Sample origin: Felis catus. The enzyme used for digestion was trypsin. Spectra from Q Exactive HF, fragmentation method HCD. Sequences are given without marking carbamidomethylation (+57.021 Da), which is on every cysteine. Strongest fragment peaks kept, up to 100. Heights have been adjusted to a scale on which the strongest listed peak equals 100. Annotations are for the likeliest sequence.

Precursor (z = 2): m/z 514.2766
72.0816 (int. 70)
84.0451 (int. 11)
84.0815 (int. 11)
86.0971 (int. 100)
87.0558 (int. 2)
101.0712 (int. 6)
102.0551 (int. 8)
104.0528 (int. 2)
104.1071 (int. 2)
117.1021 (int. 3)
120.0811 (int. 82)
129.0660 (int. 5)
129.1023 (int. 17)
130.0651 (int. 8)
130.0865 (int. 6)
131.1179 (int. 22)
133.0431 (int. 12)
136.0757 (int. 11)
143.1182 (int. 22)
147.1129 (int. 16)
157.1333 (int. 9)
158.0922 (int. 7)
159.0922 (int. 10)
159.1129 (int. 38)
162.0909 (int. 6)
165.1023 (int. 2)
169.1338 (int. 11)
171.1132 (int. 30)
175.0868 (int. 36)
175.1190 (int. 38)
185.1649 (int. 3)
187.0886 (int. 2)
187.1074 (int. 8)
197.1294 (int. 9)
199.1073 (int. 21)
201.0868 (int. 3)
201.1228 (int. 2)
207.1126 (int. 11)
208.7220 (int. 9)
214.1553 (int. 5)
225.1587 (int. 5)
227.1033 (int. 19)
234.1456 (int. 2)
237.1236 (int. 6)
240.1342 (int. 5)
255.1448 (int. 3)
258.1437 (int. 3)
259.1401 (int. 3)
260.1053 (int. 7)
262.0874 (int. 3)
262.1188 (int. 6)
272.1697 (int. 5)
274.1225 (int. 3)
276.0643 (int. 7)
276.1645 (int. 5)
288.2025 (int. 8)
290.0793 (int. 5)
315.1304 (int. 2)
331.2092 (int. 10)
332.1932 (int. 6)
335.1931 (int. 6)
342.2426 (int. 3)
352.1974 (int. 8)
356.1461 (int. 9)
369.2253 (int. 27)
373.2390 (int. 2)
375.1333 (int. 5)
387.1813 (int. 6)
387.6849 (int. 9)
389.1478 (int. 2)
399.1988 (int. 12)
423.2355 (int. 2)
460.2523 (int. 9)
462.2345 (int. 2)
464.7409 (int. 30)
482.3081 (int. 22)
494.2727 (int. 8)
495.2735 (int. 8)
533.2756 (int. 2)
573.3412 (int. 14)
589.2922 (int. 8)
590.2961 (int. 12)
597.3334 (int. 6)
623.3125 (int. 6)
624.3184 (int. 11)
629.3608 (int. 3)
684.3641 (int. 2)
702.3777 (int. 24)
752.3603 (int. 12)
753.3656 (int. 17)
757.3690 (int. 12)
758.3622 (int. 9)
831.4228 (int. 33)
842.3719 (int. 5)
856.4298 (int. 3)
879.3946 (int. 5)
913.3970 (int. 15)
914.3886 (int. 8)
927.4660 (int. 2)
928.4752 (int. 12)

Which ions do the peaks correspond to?
y1 +R 175.1190
y3 +GV 331.2092
y4 +E 460.2523
y5 +L 573.3412
y6 +E 702.3777
y7 +E 831.4228
y8 +P 928.4752
y8 2+ 464.7409
b2 +VP 197.1294
y1-NH3 158.0922
y6-H2O 684.3641
a2 169.1338
int. PEE 356.1461
imm(V) 72.0816
imm(E-H2O) 84.0451
imm(L/I) 86.0971
imm(E) 102.0551

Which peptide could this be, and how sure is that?
VPEELEGVR
Match confidence: 99%
Looks chimeric with: ICEEAFTR, charge 2, m/z 513.24; its peaks: b2 274.1225, y2 276.1645, y3 423.2355, y4 494.2727, y5 623.3125, y6 752.3603